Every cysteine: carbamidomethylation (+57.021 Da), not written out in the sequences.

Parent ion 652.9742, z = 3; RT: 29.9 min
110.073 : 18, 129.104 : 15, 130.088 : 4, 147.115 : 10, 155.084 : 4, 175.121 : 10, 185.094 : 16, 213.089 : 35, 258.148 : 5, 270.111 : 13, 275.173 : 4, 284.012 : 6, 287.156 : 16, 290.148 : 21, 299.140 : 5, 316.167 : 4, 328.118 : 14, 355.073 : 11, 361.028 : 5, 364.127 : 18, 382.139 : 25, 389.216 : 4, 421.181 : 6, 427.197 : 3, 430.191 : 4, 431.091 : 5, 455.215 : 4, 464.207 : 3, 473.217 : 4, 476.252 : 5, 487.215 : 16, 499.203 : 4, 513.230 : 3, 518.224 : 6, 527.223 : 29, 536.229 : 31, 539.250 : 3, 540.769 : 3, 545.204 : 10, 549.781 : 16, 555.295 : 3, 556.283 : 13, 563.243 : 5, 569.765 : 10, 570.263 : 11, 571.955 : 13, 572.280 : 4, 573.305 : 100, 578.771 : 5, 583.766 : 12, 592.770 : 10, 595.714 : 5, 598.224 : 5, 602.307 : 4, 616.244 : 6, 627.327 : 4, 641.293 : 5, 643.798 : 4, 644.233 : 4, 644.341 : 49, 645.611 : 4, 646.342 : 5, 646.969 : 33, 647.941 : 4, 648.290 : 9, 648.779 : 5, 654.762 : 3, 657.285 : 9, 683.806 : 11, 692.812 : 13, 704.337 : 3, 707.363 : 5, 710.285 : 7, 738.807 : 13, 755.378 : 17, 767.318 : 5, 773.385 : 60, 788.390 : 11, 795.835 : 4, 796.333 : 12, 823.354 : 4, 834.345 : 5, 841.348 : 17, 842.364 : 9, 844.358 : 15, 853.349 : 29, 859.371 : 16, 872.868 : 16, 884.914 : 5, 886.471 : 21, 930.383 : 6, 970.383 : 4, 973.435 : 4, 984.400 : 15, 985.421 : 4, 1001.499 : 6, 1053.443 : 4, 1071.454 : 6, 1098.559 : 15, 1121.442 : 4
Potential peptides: {"EDHYAKDPDIEAPSNQK": "99%"}
Modifications: none; Calculated monoisotopic mass: 1955.8861 Da; Intensity explained: 67%; Backbone bonds with an ion: 13 of 16
Assigned peaks: [(110.073, "Imm-H"), (129.104, "y1-H2O"), (130.088, "y1-NH3"), (147.115, "y1"), (185.094, "internal-PS"), (213.089, "internal-DP"), (258.148, "y2-NH3"), (275.173, "y2"), (287.156, "y5(2+)"), (299.140, "internal-PSN"), (328.118, "internal-DPD"), (364.127, "b3-H2O"), (382.139, "b3"), (389.216, "y3"), (421.181, "b7-H2O(2+)"), (427.197, "internal-PSNQ"), (430.191, "b7(2+)"), (455.215, "internal-PDIE"), (476.252, "y4"), (527.223, "b9-H2O(2+)"), (536.229, "b9(2+)"), (540.769, "y10-H2O(2+)"), (545.204, "b4"), (549.781, "y10(2+)"), (555.295, "y5-H2O"), (556.283, "y5-NH3"), (573.305, "y5"), (583.766, "b10-H2O(2+)"), (592.770, "b10(2+)"), (598.224, "b5-H2O"), (616.244, "b5"), (644.341, "y6"), (646.969, "p-H2O(3+)"), (648.290, "b11-H2O(2+)"), (648.779, "b11-NH3(2+)"), (657.285, "b11(2+)"), (683.806, "b12-H2O(2+)"), (692.812, "b12(2+)"), (755.378, "y7-H2O"), (773.385, "y7"), (788.390, "y14(2+)"), (841.348, "b7-H2O"), (859.371, "b7"), (886.471, "y8"), (1001.499, "y9"), (1053.443, "b9-H2O"), (1071.454, "b9"), (1098.559, "y10")]

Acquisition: The sample comes from Homo sapiens. Acquired with HCD fragmentation.